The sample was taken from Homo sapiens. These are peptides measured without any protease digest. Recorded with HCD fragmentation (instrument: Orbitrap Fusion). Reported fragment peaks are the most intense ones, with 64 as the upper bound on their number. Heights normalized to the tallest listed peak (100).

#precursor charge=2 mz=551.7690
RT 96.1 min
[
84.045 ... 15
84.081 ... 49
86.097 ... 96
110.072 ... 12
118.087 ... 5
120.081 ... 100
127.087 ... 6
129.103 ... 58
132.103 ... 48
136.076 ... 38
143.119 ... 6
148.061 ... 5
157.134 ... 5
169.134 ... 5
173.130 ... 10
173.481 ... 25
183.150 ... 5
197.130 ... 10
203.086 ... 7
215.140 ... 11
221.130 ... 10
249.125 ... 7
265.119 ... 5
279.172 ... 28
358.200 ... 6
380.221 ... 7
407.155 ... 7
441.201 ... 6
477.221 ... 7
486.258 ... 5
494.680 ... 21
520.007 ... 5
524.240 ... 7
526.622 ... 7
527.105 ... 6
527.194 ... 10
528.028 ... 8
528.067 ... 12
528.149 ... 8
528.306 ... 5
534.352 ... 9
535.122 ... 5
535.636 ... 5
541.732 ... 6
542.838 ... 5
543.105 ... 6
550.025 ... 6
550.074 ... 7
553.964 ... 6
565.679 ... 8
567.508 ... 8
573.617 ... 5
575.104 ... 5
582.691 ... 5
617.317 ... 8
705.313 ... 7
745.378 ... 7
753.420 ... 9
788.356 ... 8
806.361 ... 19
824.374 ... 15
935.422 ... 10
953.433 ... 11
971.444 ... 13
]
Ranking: {"ELDTTYTFL": "98%"}
Modified residues: none | Chemical formula: C51H75N9O18 | Monoisotopic mass: 1101.5230 Da | Precursor mass error: +0.4 ppm | Intensity explained: 50% | Backbone bonds with an ion: 4 of 8 | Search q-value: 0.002 | Source protein: Coiled-coil domain-containing protein 171 (CCDC171, Q6TFL3) | Observed mass: 1101.523 Da
Annotation:
* 120.081 = imm(F)
* 86.097 = imm(L/I)
* 132.103 = y1
* 136.076 = imm(Y)
* 279.172 = y2
* 806.361 = b7-H2O
* 84.045 = imm(E-H2O)
* 824.374 = b7
* 971.444 = b8
* 953.433 = b8-H2O
* 215.140 = a2
* 221.130 = TF-CO internal
* 380.221 = y3
* 249.125 = TF internal
* 745.378 = y6
* 705.313 = b6-H2O
* 441.201 = b4-H2O
* 265.119 = TY internal